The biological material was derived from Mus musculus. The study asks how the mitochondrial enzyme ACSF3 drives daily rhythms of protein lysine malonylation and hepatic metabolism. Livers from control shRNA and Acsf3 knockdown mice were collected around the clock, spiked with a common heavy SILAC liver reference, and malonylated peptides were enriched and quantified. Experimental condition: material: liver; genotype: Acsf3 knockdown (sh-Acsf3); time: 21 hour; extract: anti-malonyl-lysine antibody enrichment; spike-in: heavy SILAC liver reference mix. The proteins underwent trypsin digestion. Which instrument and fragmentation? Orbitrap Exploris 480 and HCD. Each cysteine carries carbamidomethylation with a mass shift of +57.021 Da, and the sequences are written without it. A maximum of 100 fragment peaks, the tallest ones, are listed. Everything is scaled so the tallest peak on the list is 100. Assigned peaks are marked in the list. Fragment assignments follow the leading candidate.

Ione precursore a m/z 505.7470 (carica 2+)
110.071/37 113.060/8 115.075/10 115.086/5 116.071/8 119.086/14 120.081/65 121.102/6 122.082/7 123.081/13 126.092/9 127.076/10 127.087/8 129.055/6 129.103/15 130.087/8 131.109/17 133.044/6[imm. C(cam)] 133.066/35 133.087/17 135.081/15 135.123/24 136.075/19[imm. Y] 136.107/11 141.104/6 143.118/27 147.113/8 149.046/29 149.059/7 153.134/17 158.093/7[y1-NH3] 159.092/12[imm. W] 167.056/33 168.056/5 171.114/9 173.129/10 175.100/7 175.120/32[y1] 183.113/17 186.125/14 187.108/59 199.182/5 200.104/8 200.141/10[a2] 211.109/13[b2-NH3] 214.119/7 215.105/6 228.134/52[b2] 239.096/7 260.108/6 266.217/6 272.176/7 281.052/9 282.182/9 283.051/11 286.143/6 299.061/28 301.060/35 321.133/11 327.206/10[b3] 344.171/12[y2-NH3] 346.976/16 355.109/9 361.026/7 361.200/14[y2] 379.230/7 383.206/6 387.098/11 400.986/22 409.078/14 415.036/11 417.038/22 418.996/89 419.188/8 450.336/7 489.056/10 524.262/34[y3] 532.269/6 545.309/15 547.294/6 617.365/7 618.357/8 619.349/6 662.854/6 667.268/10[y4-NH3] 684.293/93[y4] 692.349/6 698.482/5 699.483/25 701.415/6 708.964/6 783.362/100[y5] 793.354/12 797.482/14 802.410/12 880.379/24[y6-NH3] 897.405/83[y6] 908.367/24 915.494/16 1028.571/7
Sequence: INVCYWR, probability 0.99
Formula: C46H67N13O11S
Theoretical neutral mass: 1009.4804 Da
Backbone bonds with an ion: 6 of 6
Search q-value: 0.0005
From protein: Peroxisomal sarcosine oxidase (Pipox, Q9D826)
Protein's organism: Mus musculus
Measured neutral mass: 1009.479 Da
Order taken from the database: none